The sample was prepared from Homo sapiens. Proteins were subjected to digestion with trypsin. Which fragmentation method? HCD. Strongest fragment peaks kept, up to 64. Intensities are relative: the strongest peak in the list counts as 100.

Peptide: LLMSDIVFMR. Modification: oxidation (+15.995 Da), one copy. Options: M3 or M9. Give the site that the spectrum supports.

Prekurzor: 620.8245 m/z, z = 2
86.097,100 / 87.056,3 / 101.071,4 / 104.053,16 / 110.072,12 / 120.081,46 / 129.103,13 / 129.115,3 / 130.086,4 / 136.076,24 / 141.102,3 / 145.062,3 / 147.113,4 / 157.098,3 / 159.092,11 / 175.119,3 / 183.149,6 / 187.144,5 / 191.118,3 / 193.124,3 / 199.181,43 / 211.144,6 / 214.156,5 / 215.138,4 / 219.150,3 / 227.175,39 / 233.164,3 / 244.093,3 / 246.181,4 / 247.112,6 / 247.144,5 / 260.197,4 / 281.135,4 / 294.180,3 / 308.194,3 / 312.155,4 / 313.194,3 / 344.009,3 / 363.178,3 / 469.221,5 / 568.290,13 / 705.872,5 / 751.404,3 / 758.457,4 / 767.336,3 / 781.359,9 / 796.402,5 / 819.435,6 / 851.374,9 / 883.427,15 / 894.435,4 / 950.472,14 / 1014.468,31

Looking at y3 at 469.221, y4 at 568.290 and y7 at 883.427, the match is with M9, not with M3. The modified residue is M9: LLMSDIVFM[Oxidation]R.

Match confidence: high, 99%
Annotated peaks:
mz,ion
175.119,y1
469.221,y3
568.290,y4
796.402,y6
883.427,y7
1014.468,y8
227.175,b2
819.435,y7-CH4SO
950.472,y8-CH4SO
199.181,a2
219.150,int. VF-CO
247.144,int. VF
86.097,Imm-L/I
104.053,Imm-M
120.081,Imm-F
129.115,Imm-R